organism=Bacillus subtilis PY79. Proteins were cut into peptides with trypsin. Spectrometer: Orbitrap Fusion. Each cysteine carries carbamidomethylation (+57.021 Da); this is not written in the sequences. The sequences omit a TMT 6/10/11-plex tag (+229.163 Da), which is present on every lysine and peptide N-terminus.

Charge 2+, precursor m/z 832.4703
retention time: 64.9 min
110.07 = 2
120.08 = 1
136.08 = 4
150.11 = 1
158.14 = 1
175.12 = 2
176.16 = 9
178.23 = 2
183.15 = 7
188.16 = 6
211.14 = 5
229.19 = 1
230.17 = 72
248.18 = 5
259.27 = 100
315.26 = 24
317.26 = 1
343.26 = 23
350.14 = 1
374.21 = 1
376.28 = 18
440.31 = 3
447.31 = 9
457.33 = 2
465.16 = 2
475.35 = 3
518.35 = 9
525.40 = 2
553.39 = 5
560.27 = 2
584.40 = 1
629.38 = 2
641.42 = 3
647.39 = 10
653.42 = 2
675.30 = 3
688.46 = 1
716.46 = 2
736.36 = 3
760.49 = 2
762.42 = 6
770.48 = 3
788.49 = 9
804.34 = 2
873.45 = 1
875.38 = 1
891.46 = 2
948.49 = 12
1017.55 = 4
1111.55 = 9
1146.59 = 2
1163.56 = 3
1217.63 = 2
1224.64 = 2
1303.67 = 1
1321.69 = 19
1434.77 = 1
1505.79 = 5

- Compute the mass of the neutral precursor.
  Taking the proton mass 1.00728 off the m/z and then multiplying by 2 gives 1662.926 Da.

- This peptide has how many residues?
  11 residues.

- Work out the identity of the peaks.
  y1 +K = 376.28; y2 +A = 447.31; y3 +A = 518.35; y4 +E = 647.39; y5 +D = 762.42; y6 +E = 891.46; y7 +G = 948.49; y8 +Y = 1111.55; y9 +L = 1224.64; y10 +P = 1321.69; b1 +L = 343.26; b2 +P = 440.31; b3 +L = 553.39; b4 +Y = 716.46; b7 +GED = 1017.55; b8 +E = 1146.59; b9 +A = 1217.63; y4-H2O = 629.38; y6-H2O = 873.45; y10-H2O = 1303.67; a1 = 315.26; a3 = 525.40; a4 = 688.46; int. YGE = 350.14; int. PLY = 374.21; int. YGED = 465.16; int. PLYGE = 560.27; int. PLYGED = 675.30; Imm-Y = 136.08; intact tag = 230.17

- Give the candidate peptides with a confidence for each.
  LPLYGEDEAAK
Match confidence: very high

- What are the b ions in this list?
  b1, b2, b3, b4, b7, b8 and b9.